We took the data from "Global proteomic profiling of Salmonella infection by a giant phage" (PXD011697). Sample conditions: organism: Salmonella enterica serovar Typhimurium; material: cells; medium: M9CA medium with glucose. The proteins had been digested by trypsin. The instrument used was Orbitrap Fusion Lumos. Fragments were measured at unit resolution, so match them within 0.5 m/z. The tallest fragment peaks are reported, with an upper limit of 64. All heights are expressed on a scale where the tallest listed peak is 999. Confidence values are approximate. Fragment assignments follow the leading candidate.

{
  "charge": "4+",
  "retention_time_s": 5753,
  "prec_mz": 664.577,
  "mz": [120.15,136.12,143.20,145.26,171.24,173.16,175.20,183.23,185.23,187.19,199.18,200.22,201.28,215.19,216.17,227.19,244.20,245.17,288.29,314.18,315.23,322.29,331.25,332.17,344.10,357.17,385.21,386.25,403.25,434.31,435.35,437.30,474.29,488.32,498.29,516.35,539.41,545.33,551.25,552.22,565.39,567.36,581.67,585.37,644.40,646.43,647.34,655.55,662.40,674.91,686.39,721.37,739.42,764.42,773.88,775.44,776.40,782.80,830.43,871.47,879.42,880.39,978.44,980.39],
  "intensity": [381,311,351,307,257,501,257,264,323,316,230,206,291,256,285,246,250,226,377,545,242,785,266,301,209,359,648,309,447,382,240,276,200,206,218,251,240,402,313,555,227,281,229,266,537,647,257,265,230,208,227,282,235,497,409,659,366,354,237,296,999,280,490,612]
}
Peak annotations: 175.20 = y1, 322.29 = y2, 437.30 = y3, 552.22 = y4, 764.42 = y6, 879.42 = y7, 978.44 = y8, 173.16 = b2, 980.39 = b10, 539.41 = b11 2+, 646.43 = b13 2+, 674.91 = b14 2+, 739.42 = b15 2+, 782.80 = b16 2+, 120.15 = immonium F, 880.39 = y7 iso1
Sequences that fit:
1. TAEGGAEHVQPITGESIVDVLDDFR: very high, 99%
Modifications: none; Calculated mass: 2654.2824 Da; Share of listed intensity explained: 33%; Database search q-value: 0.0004; Order not shown by the fragments: T1-A2, E3-Q10, I12-T13, V20-L21